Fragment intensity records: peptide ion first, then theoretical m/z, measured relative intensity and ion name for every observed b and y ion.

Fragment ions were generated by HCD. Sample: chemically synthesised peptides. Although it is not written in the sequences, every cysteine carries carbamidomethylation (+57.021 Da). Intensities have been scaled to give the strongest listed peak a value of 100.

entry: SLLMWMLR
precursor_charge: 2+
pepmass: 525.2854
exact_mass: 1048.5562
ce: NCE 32
productMz: [175.1190, 201.1234, 288.2030, 303.1650, 314.2074, 368.6853, 419.2435, 425.2273, 445.2479, 605.3228, 736.3633, 849.4474]
RelativeIntensity: [14, 66, 6, 1, 26, 2, 18, 1, 1, 83, 98, 100]
ann: ["y1", "b2", "y2", "y4^2", "b3", "y5^2", "y3", "y6^2", "b4", "y4", "y5", "y6"]

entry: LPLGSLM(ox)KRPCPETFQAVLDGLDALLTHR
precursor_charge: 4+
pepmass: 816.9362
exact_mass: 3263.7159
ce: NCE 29
productMz: [175.1190, 211.1441, 312.1779, 324.2282, 413.2256, 413.2325, 498.2853, 526.3096, 612.3408, 624.6551, 639.3937, 648.3341, 681.3569, 710.4308, 825.4577, 872.4496, 936.4789, 971.9975, 995.5632, 1021.5317, 1078.0737, 1110.5902, 1164.0979, 1223.6743]
RelativeIntensity: [41, 51, 21, 22, 60, 60, 44, 57, 35, 30, 30, 60, 24, 38, 86, 26, 49, 100, 39, 94, 29, 87, 35, 33]
ann: ["y1", "b2", "y2", "b3", "y3", "y7^2", "y9^2", "y4", "y11^2", "b16^3", "y5", "b17^3", "b18^3", "y6", "y7", "b15^2", "b16^2", "b17^2", "y9", "b18^2", "b19^2", "y10", "b21^2", "y11"]

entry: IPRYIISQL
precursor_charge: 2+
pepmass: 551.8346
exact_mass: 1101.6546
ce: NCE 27
productMz: [132.1019, 211.1441, 260.1605, 322.2000, 347.1925, 367.2452, 378.7420, 422.2580, 460.2766, 486.2873, 495.2926, 530.3085, 643.3926, 756.4767, 843.5087, 892.5251, 971.5673, 989.5778]
RelativeIntensity: [19, 2, 12, 5, 13, 4, 6, 6, 2, 11, 3, 9, 49, 100, 44, 3, 40, 19]
ann: ["y1", "b2", "y2", "b5^2", "y3", "b3", "b6^2", "b7^2", "y4", "b8^2", "y8^2", "b4", "b5", "b6", "b7", "y7", "b8", "y8"]

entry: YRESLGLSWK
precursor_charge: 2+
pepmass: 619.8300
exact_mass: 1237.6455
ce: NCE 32
productMz: [147.1128, 320.1717, 333.1921, 353.6796, 410.2216, 420.2242, 449.2143, 453.7376, 533.3082, 536.2463, 546.7773, 590.3297, 649.3304, 703.4138, 706.3519, 790.4457, 819.4359, 906.4680, 919.4883, 1092.5472]
RelativeIntensity: [65, 6, 54, 1, 2, 37, 4, 8, 5, 4, 1, 10, 11, 3, 28, 6, 53, 100, 10, 35]
ann: ["y1", "b2", "y2", "b6^2", "b7^2", "y3", "b3", "b8^2", "y4", "b4", "b9^2", "y5", "b5", "y6", "b6", "y7", "b7", "b8", "y8", "b9"]

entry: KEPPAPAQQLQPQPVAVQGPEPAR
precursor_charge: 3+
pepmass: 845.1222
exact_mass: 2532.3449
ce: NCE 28
productMz: [175.1190, 258.1448, 343.2088, 355.1976, 410.2216, 474.2509, 523.2875, 530.7929, 560.8091, 569.3042, 594.8222, 626.3256, 643.3486, 673.3647, 691.3774, 707.3779, 754.3842, 805.4385, 819.4359, 840.9570, 853.4526, 890.4912, 924.4897, 947.4945, 1006.0396, 1023.5582, 1060.5786, 1120.6110, 1138.6110, 1188.6372, 1248.6696, 1345.7223, 1413.7485, 1473.7809]
RelativeIntensity: [4, 6, 7, 2, 2, 11, 22, 13, 32, 8, 30, 24, 4, 38, 5, 15, 20, 4, 7, 5, 9, 3, 25, 11, 2, 6, 15, 100, 9, 52, 3, 51, 8, 2]
ann: ["y1", "b2", "y3", "b3", "b8^2", "b9^2", "b5", "b10^2", "y11^2", "y5", "b11^2", "y6", "b12^2", "y13^2", "b7", "b13^2", "y7", "b15^2", "b8", "b16^2", "y8", "b17^2", "y9", "b9", "y19^2", "y10", "b10", "y11", "y22^2", "b11", "y12", "y13", "b13", "y14"]